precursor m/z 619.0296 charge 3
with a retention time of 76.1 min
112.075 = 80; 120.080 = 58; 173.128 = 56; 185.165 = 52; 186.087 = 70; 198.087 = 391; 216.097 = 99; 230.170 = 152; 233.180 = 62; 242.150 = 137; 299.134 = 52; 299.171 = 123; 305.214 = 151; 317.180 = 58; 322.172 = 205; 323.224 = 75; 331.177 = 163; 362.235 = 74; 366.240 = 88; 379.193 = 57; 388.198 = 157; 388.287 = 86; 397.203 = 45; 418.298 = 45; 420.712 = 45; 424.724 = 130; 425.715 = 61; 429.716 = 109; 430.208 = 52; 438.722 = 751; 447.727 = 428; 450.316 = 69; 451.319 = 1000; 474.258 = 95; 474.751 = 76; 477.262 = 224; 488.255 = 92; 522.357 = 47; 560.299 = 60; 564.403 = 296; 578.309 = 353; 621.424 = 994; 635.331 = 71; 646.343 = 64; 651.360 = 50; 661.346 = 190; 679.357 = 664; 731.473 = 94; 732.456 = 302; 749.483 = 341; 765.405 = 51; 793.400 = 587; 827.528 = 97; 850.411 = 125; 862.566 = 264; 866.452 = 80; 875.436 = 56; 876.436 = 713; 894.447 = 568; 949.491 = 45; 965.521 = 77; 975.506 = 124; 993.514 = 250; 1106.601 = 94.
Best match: [TMTpro]-GDTTNTVLQGLK[TMTpro]
Certainty: 0.99
Elemental formula: C68[13C]14H141N17[15N]4O26
Calculated monoisotopic mass: 1854.0708 Da
Matched intensity: 68%
Cleavages seen: 11 of 11
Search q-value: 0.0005
From protein: Collagen alpha-1(XII) chain (COL12A1, Q99715)
Protein positions: 863-874
Protein's organism: Homo sapiens
Order not fixed by the main ion series: none
Fragment ions: 451.319 y1, 621.424 y3, 876.436 b6-H2O, 679.357 b4, 793.400 b5, 894.447 b6, 198.087 TN-H2O internal, 578.309 b3, 749.483 y4, 732.456 y4-NH3, 564.403 y2, 862.566 y5, 993.514 b7, 477.262 b2, 661.346 b4-H2O, 305.214 tag ion, 242.150 LQ internal, 975.506 b7-H2O, 299.171 LQG internal, 216.097 TN internal, 1106.601 b8, 731.473 y4-H2O, 866.452 a6, 965.521 a7, 362.235 b1, 186.087 QG internal, 560.299 b3-H2O, 765.405 a5, 651.360 a4

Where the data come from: Biological source: Homo sapiens. The proteins underwent trypsin digestion. The measurements used Orbitrap Exploris 480 as the mass spectrometer and HCD for fragmentation.